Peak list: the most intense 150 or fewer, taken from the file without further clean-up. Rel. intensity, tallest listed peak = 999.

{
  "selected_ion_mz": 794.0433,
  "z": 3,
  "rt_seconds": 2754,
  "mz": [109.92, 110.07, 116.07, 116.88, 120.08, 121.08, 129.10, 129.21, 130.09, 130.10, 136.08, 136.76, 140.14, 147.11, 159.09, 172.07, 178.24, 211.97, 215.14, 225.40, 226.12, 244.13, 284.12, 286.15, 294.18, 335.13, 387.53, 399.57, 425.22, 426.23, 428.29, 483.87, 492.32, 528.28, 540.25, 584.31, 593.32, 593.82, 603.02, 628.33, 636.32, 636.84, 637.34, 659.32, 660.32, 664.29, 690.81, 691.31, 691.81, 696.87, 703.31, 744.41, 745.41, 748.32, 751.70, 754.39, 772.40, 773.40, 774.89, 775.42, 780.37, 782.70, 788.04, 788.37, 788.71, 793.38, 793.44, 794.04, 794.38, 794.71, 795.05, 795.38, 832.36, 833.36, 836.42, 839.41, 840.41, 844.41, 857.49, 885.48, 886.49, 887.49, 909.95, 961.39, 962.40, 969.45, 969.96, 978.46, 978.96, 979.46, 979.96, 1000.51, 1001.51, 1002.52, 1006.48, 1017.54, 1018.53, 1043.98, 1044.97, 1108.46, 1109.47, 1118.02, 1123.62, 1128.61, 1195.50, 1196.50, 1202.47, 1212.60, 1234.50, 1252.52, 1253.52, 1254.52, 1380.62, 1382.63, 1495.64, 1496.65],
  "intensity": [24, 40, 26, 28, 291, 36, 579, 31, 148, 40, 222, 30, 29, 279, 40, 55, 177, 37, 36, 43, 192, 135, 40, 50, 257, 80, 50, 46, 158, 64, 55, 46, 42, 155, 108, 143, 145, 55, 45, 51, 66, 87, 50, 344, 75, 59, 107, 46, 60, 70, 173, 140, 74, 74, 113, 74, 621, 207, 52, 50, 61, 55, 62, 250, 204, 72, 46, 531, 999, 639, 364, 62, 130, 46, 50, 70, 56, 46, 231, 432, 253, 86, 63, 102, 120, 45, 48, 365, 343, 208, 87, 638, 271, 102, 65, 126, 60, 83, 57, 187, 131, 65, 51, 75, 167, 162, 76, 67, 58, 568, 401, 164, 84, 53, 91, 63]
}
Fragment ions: 147.11 y1 +K, 294.18 y2 +F, 425.22 y3 +M, 540.25 y4 +D, 703.31 y5 +Y, 832.36 y6 +E, 961.39 y7 +E, 1108.46 y8 +F, 1195.50 y9 +S, 1252.52 y10 +G, 1380.62 y11 +K, 690.81 y11^2, 1495.64 y12 +D, 748.32 y12^2, 286.15 b2 +ER, 528.28 b4 +IE, 659.32 b5 +M, 772.40 b6 +L, 885.48 b7 +I, 1000.51 b8 +D, 1128.61 b9 +K, 593.32 b10^2 +G, 636.84 b11^2 +S, 774.89 b13^2 +FE, 839.41 b14^2 +E, 978.46 b16^2 +YD, 1043.98 b17^2 +M, 129.10 y1-H2O, 130.09 y1-NH3, 1234.50 y10-H2O, 754.39 b6-H2O, 584.31 b10-H2O^2, 628.33 b11-NH3^2, 969.45 b16-H2O^2, 744.41 a6, 857.49 a7, 788.04 p-H2O^3, 788.37 p-NH3^3, 794.04 p^3, 244.13 int(DK), 120.08 F immonium, 136.08 Y immonium, 121.08 F immonium isotope, 130.10 y1-H2O isotope, 426.23 y3 isotope, 593.82 b10^2 isotope, 637.34 b11^2 isotope, 660.32 b5 isotope, 691.31 y11^2 isotope, 691.81 y11^2 2nd isotope, 745.41 a6 isotope, 773.40 b6 isotope, 788.71 p-NH3^3 isotope, 794.38 p^3 isotope, 794.71 p^3 2nd isotope, 795.05 p^3 3rd isotope, 833.36 y6 isotope, 886.49 b7 isotope, 887.49 b7 2nd isotope, 962.40 y7 isotope, 978.96 b16^2 isotope, 979.46 b16^2 2nd isotope, 979.96 b16^2 3rd isotope, 1001.51 b8 isotope, 1002.52 b8 2nd isotope, 1109.47 y8 isotope, 1196.50 y9 isotope, 1253.52 y10 isotope, 1254.52 y10 2nd isotope, 1496.65 y12 isotope
Hits:
1. ERIEMLIDKGSFEEYDMFK, 0.99
Modified residues: none
Calculated monoisotopic mass: 2379.1127 Da
Precursor mass error: -1.9 ppm
Precursor neutral mass: 2379.108 Da

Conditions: organism=Prevotella intermedia ATCC 25611 = DSM 20706. Experimental condition: strain: ATCC 25611; medium: brain-heart infusion and tryptic soy broth with hemin, vitamin K and cysteine; time: 24 h growth. Proteins were cut into peptides with trypsin. Run on Orbitrap Fusion Lumos, fragmented with HCD.